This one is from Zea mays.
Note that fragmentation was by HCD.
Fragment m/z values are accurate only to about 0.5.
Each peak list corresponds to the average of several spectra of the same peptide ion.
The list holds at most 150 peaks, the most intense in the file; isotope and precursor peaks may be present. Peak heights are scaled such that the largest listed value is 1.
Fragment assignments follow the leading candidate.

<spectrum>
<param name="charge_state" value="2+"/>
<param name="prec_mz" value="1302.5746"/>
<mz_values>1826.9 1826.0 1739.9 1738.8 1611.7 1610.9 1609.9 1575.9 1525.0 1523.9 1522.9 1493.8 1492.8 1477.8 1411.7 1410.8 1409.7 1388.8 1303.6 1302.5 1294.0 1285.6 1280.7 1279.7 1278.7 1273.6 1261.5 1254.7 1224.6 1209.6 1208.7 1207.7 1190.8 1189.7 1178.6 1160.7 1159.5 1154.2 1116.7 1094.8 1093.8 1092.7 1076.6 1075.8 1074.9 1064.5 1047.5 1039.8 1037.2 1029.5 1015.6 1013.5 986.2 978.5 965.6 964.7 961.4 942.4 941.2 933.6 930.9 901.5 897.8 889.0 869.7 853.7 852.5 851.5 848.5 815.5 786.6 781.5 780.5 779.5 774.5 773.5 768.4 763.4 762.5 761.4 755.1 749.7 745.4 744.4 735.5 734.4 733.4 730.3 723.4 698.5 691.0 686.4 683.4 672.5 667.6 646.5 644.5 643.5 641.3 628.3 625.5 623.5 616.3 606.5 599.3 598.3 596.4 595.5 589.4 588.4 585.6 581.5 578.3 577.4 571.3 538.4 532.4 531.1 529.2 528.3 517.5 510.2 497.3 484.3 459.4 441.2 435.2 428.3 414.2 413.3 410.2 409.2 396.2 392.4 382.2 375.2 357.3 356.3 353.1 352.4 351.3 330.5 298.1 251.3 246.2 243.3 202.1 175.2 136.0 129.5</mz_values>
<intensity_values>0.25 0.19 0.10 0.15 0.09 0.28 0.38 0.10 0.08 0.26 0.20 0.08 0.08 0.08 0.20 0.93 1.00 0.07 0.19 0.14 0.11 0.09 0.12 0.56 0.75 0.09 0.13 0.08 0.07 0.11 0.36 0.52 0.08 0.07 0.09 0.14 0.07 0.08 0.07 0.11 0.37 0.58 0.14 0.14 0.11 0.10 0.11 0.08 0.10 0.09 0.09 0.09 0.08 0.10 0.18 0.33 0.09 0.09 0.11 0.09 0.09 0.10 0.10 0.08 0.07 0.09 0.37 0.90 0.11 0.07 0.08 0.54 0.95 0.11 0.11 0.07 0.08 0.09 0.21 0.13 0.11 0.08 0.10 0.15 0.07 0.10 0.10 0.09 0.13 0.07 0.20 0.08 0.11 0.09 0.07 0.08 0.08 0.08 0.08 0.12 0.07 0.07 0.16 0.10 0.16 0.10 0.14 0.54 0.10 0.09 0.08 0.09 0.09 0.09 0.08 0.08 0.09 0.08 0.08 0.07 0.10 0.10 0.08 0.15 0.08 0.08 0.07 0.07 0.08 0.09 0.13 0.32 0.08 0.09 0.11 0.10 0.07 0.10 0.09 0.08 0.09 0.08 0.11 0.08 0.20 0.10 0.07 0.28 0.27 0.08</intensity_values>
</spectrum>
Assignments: 175.2 is y1, 246.2 is y2, 409.2 is y3, 595.5 is y4, 723.4 is y5, 780.5 is y6, 851.5 is y7, 964.7 is y8, 1092.7 is y9, 1207.7 is y10, 1278.7 is y11, 1409.7 is y12, 1522.9 is y13, 1609.9 is y14, 1738.8 is y15, 1826.0 is y16, 779.5 is b9, 1189.7 is y10-H2O, 375.2 is b3-H2O, 761.4 is b9-H2O, 848.5 is b10-H2O, 978.5 is b11-NH3, 1064.5 is b12-H2O, 1178.6 is b13-NH3, 251.3 is a2, 577.4 is y4-H2O or b6-NH3, 596.4 is y4 M+1, 781.5 is y6 M+1, 852.5 is y7 M+1, 965.6 is y8 M+1, 1093.8 is y9 M+1, 1208.7 is y10 M+1, 1279.7 is y11 M+1, 1410.8 is y12 M+1, 1610.9 is y14 M+1, 1739.9 is y15 M+1, 1826.9 is y16 M+1
Proposed peptide: YDNSGGGGASESIMADQLAGQWYAR
Probability correct: 99%
Modifications: none
Elemental formula: C110H162N32O40S
Backbone bonds with an ion: 16 of 24
Order taken from the database: Y1-A9